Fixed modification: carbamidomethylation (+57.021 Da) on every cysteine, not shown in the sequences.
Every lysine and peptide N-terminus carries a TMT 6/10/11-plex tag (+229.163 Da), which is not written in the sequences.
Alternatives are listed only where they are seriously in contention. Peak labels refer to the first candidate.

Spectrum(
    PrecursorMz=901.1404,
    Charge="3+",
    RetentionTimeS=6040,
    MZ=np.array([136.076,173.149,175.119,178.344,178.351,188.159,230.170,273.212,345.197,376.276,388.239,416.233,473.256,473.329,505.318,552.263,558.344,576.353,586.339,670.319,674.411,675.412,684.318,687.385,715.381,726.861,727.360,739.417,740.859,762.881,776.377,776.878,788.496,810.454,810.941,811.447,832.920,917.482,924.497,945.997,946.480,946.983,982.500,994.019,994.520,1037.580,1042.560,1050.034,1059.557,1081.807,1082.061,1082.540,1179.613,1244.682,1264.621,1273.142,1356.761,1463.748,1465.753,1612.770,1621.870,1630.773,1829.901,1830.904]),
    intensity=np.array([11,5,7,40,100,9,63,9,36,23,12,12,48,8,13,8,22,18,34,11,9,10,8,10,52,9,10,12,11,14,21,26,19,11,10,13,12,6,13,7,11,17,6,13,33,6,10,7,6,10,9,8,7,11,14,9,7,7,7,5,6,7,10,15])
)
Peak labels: nothing assigned
Candidates: unknown

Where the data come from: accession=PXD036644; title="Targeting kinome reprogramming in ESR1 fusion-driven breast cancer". Species in the dataset: Homo sapiens and Mus musculus. The study profiles proteome, phosphoproteome and enriched kinome of estrogen receptor-positive breast cancer patient-derived xenograft tumors, including ESR1 fusion-driven models, to find kinase reprogramming that could be targeted. Tumors were compared in multiplexed TMT experiments with deep fractionation and by targeted kinobead assays. Conditions of this sample: material: patient-derived xenograft tumor; clinical group: ER-positive breast cancer; fraction: 04. Protease used: trypsin. Recorded with HCD fragmentation (instrument: LTQ Orbitrap).